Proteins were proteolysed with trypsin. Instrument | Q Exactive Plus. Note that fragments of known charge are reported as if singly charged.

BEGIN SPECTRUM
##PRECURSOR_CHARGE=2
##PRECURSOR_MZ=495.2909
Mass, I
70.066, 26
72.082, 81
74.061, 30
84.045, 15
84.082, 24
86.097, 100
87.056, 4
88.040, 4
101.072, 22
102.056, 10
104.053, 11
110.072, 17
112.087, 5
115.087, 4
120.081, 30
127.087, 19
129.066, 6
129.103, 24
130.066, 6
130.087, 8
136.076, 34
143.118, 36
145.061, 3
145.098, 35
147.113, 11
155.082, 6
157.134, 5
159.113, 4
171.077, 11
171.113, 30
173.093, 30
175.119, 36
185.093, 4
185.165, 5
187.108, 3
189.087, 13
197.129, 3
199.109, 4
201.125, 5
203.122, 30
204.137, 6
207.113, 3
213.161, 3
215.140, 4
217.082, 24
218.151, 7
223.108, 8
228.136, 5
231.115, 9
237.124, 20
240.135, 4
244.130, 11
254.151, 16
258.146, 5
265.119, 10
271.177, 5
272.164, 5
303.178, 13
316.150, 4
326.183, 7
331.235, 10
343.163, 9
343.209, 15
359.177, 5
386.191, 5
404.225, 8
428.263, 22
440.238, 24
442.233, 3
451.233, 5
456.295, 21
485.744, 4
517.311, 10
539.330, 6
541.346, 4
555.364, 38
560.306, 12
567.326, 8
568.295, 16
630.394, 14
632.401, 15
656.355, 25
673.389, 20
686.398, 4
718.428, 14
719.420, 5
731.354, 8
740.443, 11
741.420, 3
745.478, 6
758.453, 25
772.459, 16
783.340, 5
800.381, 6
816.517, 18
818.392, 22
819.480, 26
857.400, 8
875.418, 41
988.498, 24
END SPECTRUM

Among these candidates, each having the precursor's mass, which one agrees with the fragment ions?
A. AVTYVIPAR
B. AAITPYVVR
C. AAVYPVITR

Option A: AVTYVIPAR.

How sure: high, 99%
Fragment matches:
imm. P	70.066
imm. V	72.082
imm. T	74.061
imm. L/I	86.097
imm. R-NH3	112.087
imm. Y	136.076
a2	143.118
b2	171.113
y1	175.119
b3-H2O	254.151
b3	272.164
y3-NH3	326.183
y3	343.209
y4	456.295
y5	555.364
y6	718.428
y7	819.480